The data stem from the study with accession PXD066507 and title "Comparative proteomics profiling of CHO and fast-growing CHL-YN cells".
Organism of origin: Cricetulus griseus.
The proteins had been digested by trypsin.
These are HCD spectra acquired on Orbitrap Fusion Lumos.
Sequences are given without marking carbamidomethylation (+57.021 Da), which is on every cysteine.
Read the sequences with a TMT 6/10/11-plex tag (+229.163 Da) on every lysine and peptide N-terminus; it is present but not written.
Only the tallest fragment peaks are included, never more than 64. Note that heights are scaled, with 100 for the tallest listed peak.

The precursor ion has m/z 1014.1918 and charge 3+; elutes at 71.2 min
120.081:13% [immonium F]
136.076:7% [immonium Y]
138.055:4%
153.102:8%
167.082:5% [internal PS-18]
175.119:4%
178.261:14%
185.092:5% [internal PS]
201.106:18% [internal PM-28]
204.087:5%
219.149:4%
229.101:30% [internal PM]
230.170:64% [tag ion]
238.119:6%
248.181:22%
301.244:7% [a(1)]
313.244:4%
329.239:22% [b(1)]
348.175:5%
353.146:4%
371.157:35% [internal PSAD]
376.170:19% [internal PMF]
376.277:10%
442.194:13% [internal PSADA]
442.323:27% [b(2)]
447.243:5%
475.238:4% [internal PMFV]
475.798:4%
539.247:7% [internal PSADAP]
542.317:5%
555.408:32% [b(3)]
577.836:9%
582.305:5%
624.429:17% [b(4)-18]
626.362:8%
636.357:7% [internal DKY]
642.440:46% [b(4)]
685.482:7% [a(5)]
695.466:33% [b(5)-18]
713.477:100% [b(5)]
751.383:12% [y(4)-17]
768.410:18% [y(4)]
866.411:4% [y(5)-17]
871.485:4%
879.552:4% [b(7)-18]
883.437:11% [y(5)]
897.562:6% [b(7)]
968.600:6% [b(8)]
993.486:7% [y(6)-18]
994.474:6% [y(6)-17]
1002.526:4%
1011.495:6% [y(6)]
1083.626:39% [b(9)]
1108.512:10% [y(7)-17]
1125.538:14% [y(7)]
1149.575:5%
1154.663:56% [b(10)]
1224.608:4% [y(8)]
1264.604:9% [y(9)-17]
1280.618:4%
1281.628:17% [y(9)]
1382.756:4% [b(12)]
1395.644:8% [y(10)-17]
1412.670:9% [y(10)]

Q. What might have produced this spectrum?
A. VIISAPSADAPMFVMGVNQDKYDN (99%)

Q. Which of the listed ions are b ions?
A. b1, b2, b3, b4, b5, b7, b8, b9, b10 and b12.

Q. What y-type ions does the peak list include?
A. y4, y5, y6, y7, y8, y9 and y10.

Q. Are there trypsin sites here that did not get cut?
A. The number of missed sites is 1: after K21.

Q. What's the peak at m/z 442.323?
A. Identity of m/z 442.323: b(2) - the first 2 residues (VI), charge 1+.